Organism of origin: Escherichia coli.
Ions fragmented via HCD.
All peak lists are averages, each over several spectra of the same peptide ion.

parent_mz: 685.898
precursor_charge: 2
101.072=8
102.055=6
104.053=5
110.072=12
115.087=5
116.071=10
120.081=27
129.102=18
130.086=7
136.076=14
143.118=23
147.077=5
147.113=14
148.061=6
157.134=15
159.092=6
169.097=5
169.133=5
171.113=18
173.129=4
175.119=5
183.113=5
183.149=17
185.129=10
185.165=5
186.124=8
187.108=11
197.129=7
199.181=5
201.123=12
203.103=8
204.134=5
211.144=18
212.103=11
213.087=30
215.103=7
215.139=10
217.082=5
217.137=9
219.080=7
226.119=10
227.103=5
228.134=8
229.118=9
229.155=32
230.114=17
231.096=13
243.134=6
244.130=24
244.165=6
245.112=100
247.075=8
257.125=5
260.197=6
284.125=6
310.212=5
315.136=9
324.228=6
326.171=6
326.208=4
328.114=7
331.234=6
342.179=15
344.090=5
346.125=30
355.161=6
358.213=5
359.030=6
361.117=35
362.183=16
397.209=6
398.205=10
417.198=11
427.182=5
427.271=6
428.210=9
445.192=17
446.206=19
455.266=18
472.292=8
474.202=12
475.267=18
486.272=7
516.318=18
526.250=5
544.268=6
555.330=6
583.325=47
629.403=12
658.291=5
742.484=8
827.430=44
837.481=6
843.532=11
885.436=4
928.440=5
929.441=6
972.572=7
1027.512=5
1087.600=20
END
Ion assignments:
mz,ion
147.113,y1 +K
260.197,y2 +L
331.234,y3 +A
516.318,y5 +GQ
629.403,y6 +L
742.484,y7 +L
843.532,y8 +T
972.572,y9 +E
1087.600,y10 +D
171.113,b2 +GL
129.102,y1-18
130.086,y1-17
143.118,a2
101.072,Q immonium
102.055,E immonium
Plausible peptides:
#1 GLIDETLLGQALK: 90%
Calculated monoisotopic mass: 1369.7817 Da
Cleavages seen: 10 of 12
Order not fixed by the main ion series: G1-L2, G9-Q10